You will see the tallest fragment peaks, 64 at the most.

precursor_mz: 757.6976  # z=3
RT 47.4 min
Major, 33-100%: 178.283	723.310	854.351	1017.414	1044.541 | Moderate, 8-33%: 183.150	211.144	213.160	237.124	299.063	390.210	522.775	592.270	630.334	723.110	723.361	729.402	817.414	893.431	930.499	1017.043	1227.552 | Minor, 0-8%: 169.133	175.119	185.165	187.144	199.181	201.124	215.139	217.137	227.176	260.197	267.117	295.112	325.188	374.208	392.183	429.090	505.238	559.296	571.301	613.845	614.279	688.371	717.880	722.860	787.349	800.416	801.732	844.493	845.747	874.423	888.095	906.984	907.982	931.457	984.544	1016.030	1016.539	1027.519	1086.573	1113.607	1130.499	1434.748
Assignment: LMKSLDEINPIYMMSDSGAR (confidence 50%); or LMKSLDELNPIYMMSDSGAR (confidence 50%)
I/L variants: identical fragment masses.
Neutral mass: 2270.071 Da
Assignments (top candidate):
175.12,y1
390.21,y4
505.24,y5
592.27,y6
723.31,y7
854.35,y8
1017.41,y9
1130.50,y10
1227.55,y11
614.28,y11^2
688.37,b6
817.41,b7
930.50,b8
1044.54,b9
522.78,b9^2
571.30,b10^2
1027.52,b9-NH3
217.14,a2
183.15,int(PI-CO)
201.12,int(SL)
211.14,int(PI)
267.12,int(YM-CO)
295.11,int(YM)
325.19,int(INP)
374.21,int(PIY)

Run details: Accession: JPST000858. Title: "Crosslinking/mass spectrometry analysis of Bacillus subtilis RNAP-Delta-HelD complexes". The sample: organism: Bacillus subtilis; material: purified RNA polymerase complex; genotype: RNAP from helD and rpoE (delta) deletion strain; treatment: HelD added; extract: SEC-enriched crosslinked peptides; fraction: SEC fraction 6. The peptides come from proteins digested with trypsin. MS/MS acquired on Orbitrap Fusion Lumos.